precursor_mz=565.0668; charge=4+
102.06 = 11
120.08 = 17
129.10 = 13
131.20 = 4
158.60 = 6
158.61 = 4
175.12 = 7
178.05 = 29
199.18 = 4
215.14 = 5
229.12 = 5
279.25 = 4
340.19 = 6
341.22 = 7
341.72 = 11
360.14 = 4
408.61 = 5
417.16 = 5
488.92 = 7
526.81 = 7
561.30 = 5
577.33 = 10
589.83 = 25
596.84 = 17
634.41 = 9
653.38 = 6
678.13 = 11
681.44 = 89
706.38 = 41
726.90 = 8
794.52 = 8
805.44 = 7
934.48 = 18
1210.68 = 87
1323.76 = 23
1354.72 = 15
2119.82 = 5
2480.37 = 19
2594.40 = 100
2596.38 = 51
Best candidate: SEKTFLVEIGTEELPPKALR [fairly confident]
Mods: none
Elemental formula: C102H169N25O32
Intensity explained: 53%
Backbone bonds with an ion: 9 of 19
Species: Escherichia coli
Precursor neutral mass: 2256.238 Da
Order not fixed by the main ion series: S1-L6, P15-L19
Peak identities:
* 102.06 = imm E
* 120.08 = imm F
* 175.12 = y1
* 229.12 = internal-VE
* 341.22 = y6^2
* 360.14 = internal-TEE
* 417.16 = internal-GTEE
* 526.81 = y9^2
* 577.33 = y10^2
* 596.84 = y11-H2O^2
* 653.38 = y12-H2O^2
* 681.44 = y6
* 706.38 = b6
* 726.90 = y13^2
* 794.52 = y7
* 805.44 = b7
* 934.48 = b8
* 1210.68 = y11
* 1323.76 = y12

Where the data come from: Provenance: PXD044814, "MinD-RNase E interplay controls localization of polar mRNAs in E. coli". Species sampled: Escherichia coli. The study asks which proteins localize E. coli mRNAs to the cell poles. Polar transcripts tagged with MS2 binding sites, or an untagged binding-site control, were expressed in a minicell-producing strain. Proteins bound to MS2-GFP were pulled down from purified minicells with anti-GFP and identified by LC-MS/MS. Conditions of this sample: strain: chi1488 (minicell-producing); material: minicells (cell poles); extract: anti-GFP pull-down of MS2-GFP-bound RNA, on-bead tryptic digest. The protease used was trypsin. For these measurements the instrument was Q Exactive Plus. Where isotope peaks gave a fragment's charge, it was converted to its singly charged m/z.